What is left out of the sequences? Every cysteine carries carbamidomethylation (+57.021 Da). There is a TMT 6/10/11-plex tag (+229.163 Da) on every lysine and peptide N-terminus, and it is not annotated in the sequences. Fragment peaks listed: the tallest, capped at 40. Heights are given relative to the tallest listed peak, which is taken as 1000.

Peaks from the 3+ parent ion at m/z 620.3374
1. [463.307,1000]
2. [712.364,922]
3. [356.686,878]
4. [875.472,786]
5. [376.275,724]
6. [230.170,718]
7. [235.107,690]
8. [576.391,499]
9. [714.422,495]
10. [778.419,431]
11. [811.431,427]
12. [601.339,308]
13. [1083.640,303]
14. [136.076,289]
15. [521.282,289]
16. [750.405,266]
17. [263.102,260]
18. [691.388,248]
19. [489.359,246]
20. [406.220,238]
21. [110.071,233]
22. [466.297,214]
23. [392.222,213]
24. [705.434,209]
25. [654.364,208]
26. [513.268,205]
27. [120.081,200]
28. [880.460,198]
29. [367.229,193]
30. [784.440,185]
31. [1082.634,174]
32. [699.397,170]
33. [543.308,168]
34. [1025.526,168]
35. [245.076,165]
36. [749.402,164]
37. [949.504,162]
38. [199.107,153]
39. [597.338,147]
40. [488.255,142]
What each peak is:
ion	m/z
Imm-H	110.071
cleaved tag	230.170
internal DE	245.076
b4++	356.686
b1	367.229
y1	376.275
b5++	406.220
y2	463.307
b2	466.297
b7++	513.268
y3	576.391
b3	597.338
y4	705.434
b4	712.364
b5	811.431
y6	949.504
b7	1025.526
Best hit: HVMDVVDEELSK
Probability correct: 0.99
Other candidates: none
Modified residues: only the fixed ones
Molecular formula: C75[13C]8H137N17[15N]2O26S
Precursor mass error: -0.4 ppm
Intensity explained: 52%
Bonds covered: 11 of 11
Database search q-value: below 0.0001
From protein: Lon protease homolog, mitochondrial (Lonp1, Q8CGK3)
Position in protein: 422-433
Species: Mus musculus
Precursor neutral mass: 1857.990 Da
Looks chimeric with: EEIIPVAPEYDK (3+), giving b2 488.255, b3 601.339, y3 654.364, b4 714.422, y5 880.460

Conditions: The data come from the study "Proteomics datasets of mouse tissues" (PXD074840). Derived from Mus musculus. Proteins were digested with trypsin. Note that the data were acquired on Orbitrap Exploris 240 with HCD fragmentation.